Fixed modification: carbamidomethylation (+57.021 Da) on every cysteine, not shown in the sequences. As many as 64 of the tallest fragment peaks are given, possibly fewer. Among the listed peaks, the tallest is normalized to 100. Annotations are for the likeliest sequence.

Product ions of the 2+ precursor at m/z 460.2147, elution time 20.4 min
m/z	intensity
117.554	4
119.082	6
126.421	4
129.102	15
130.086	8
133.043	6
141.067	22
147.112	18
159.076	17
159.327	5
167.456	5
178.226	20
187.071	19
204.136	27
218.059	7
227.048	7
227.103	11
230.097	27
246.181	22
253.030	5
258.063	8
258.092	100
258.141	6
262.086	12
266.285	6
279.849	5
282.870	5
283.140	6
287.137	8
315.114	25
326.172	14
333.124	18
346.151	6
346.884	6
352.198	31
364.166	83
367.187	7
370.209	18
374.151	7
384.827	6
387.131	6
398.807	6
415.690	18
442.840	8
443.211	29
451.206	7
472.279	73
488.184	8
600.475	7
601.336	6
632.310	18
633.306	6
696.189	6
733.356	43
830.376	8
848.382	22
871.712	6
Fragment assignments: 147.112 y1, 246.181 y2, 472.279 y4, 632.310 y5, 733.356 y6, 367.187 y6++, 848.382 y7, 187.071 b2, 129.102 y1-H2O, 130.086 y1-NH3, 830.376 y7-H2O, 415.690 y7-H2O++, 159.076 a2, 451.206 prec-H2O++, 326.172 int PEV, 387.131 int CPE, 488.184 int TCPE, 133.043 imm. C(cam)
Top hit: ADTCPEVK
Assignment confidence: 0.99
Modifications: only the fixed ones; Molecular formula: C37H62N10O15S; Monoisotopic mass: 918.4117 Da; Mass error: +3.4 ppm; Share of listed intensity explained: 36%; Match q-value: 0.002; Termini: one end was not made by the enzyme; Order not shown by the fragments: P5-E6

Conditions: The sample was digested using trypsin. Acquisition details: instrument Orbitrap Fusion Lumos, fragmentation HCD.